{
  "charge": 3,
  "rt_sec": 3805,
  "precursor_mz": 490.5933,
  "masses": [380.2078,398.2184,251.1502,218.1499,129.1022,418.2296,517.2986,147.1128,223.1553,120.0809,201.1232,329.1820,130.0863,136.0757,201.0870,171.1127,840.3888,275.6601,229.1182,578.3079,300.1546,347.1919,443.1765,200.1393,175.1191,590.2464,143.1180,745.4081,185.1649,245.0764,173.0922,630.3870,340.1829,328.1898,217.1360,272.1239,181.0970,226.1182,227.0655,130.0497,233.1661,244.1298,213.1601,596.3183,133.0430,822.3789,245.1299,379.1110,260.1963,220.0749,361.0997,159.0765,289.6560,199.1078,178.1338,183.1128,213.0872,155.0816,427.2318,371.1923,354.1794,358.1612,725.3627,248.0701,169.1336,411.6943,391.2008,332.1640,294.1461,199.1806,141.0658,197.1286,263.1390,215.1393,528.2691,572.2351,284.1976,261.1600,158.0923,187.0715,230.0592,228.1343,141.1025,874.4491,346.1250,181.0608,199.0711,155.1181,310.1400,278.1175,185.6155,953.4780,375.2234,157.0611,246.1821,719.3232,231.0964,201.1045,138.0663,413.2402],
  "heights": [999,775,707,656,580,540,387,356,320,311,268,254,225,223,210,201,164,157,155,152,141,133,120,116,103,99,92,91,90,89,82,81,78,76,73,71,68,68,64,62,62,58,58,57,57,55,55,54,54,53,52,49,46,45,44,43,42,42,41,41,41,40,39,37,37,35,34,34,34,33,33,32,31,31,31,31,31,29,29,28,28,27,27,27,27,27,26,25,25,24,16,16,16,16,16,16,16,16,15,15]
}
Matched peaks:
  147.1128 y1
  218.1499 y2
  347.1919 y3
  418.2296 y4
  517.2986 y5
  630.3870 y6
  745.4081 y7
  874.4491 y8
  251.1502 b2
  398.2184 b3
  596.3183 b5
  725.3627 b6
  840.3888 b7
  953.4780 b8
  129.1022 y1-H2O
  130.0863 y1-NH3
  200.1393 y2-H2O
  201.1232 y2-NH3
  329.1820 y3-H2O
  201.1045 y4-NH3^2+
  528.2691 y10-NH3^2+
  380.2078 b3-H2O
  578.3079 b5-H2O
  289.6560 b5-H2O^2+
  354.1794 b6-H2O^2+
  822.3789 b7-H2O
  411.6943 b7-H2O^2+
  223.1553 a2
  143.1180 internal VA-CO
  171.1127 internal VA
  173.0922 internal AE-CO
  181.0970 internal PT-H2O
  185.1649 internal LV-CO
  199.1078 internal PT
  201.0870 internal AE
  213.0872 internal TE-H2O
  213.1601 internal LV
  227.0655 internal ED-H2O
  229.1182 internal DL
  231.0964 internal TE
  233.1661 internal LF-CO
  245.0764 internal ED
  245.1299 internal FP
  261.1600 internal LF
  272.1239 internal AEA
  284.1976 internal LVA
  300.1546 internal VAE
  346.1250 internal TED
  358.1612 internal EDL
  371.1923 internal VAEA
  413.2402 internal LVAE
  443.1765 internal PTED
  120.0809 immonium F
Rank 1: HLFPTEDLVAEAK (near certain)
Formula: C67H104N16O21; Mass error: +1.3 ppm; Matched intensity: 81%; Cleavages seen: 10 of 12; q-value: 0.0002; Species: Treponema denticola; Neutral mass: 1468.758 Da; Stretches of unproven order: H1-L2, P4-T5

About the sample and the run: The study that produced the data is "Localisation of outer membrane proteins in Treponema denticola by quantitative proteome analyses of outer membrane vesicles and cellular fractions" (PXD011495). The sample analysed here came from Treponema denticola ATCC 35405. Sample details: strain: ATCC 35405. Cleavage enzyme: trypsin. Measured on Q Exactive.